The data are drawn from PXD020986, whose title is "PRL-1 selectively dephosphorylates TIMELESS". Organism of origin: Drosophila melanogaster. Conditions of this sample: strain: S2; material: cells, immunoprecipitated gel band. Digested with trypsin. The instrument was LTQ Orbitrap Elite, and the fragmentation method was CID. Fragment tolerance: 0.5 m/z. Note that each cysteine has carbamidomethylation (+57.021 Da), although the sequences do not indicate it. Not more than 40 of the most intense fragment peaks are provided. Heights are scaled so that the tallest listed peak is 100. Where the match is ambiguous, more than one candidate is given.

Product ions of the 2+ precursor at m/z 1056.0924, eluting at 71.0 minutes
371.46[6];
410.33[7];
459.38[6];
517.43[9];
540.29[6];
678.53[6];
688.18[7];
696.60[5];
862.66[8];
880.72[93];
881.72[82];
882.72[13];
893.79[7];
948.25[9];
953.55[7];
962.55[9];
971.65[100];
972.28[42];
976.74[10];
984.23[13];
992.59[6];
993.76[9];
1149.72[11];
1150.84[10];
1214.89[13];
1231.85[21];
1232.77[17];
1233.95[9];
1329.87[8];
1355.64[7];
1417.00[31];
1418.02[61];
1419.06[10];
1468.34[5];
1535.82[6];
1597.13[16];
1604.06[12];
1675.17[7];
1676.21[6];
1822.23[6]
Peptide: GLPGLAGEPGLVGLPGPIGPAGSK
Estimated probability: 90%
Formula: C96H159N25O28; Calculated mass: 2110.1786 Da; Error: -4.0 ppm; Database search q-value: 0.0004; Measured neutral mass: 2110.170 Da; Order not shown by the fragments: G1-E8, P9-L11, V12-G13, P15-G19, P20-K24
Annotated peaks: 459.38 (y5), 880.72 (y10), 993.76 (y11), 1149.72 (y13), 1417.00 (y16), 962.55 (b11), 1231.85 (b14), 862.66 (y10-H2O), 976.74 (y11-NH3), 678.53 (b8-NH3), 410.33 (a5), 1150.84 (y13+i), 1232.77 (b14+i)